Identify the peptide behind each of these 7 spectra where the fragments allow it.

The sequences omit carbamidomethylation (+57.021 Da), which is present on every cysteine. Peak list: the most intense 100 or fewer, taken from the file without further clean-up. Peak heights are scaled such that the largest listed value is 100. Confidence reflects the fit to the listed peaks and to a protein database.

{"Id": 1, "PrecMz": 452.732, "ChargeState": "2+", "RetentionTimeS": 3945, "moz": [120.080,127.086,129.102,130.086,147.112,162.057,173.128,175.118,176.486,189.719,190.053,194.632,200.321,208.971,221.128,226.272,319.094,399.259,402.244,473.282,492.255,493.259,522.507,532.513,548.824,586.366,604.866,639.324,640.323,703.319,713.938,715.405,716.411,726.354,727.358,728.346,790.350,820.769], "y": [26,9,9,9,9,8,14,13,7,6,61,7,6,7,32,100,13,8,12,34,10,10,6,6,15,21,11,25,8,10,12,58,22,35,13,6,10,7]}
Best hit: [Acetyl]-M[Oxidation]ELALNR (prob. 0.90)
Molecular formula: C37H65N11O13S
Calculated mass: 903.4484 Da
Fragment matches:
m/z 190.053: b1
m/z 715.405: y6
m/z 473.282: y4
m/z 716.411: y6 13C
m/z 586.366: y5
m/z 175.118: y1
m/z 319.094: b2
m/z 402.244: y3
m/z 162.057: a1

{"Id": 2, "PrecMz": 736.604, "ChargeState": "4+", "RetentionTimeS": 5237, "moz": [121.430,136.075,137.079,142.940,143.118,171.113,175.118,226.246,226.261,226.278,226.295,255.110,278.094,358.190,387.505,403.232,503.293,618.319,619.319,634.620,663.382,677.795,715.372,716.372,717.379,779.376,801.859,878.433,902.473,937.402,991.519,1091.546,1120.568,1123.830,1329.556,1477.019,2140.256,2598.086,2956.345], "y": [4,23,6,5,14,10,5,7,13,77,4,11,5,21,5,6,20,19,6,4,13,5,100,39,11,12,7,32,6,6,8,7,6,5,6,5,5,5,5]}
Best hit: unidentified

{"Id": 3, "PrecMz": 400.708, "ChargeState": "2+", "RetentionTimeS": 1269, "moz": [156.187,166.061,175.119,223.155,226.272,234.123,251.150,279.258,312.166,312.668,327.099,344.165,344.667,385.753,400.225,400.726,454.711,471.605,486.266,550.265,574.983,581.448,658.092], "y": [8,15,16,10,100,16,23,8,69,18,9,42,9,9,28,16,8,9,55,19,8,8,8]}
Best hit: unassigned

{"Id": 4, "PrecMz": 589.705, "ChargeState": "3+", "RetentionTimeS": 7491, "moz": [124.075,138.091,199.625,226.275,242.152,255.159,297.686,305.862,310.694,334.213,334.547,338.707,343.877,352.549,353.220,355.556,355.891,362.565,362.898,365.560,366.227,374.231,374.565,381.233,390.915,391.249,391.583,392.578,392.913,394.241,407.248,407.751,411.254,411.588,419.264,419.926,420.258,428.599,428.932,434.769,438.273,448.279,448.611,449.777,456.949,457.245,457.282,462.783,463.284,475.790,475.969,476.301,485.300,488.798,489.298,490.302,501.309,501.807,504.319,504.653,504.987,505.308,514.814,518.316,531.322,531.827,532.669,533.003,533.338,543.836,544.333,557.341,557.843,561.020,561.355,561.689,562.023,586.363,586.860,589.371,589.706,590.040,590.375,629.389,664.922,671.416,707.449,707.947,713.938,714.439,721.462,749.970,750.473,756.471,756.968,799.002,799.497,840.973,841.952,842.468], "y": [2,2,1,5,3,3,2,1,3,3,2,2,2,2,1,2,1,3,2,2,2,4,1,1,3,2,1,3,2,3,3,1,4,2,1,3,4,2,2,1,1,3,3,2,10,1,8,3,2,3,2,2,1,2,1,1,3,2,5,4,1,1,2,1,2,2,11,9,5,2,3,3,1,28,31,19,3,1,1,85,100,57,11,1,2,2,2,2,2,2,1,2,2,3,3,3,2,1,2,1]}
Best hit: no peptide assigned

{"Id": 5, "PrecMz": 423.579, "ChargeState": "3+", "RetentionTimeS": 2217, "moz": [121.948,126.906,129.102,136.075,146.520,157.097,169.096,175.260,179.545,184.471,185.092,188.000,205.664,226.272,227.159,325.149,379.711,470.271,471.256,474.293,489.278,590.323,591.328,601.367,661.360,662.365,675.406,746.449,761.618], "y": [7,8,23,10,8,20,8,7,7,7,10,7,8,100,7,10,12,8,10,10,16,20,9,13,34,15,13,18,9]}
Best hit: no peptide assigned

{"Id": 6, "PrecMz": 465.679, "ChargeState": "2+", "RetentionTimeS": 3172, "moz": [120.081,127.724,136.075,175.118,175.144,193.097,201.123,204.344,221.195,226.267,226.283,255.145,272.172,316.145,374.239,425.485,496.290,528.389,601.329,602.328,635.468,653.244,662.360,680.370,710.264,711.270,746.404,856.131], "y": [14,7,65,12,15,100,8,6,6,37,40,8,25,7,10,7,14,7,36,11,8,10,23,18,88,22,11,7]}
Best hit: unidentified

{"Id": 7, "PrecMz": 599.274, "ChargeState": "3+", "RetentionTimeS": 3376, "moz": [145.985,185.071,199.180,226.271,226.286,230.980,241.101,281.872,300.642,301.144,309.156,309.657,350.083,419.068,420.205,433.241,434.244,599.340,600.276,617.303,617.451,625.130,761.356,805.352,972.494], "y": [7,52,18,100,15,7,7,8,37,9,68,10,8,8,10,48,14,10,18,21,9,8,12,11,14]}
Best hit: unknown

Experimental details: Species in the dataset: Synechocystis sp. PCC 6803 and Chlamydomonas reinhardtii. Conditions of this sample: extract: co-immunoprecipitation eluate, in-gel trypsin digest. Cleavage enzyme: trypsin. Fragmentation was done with HCD.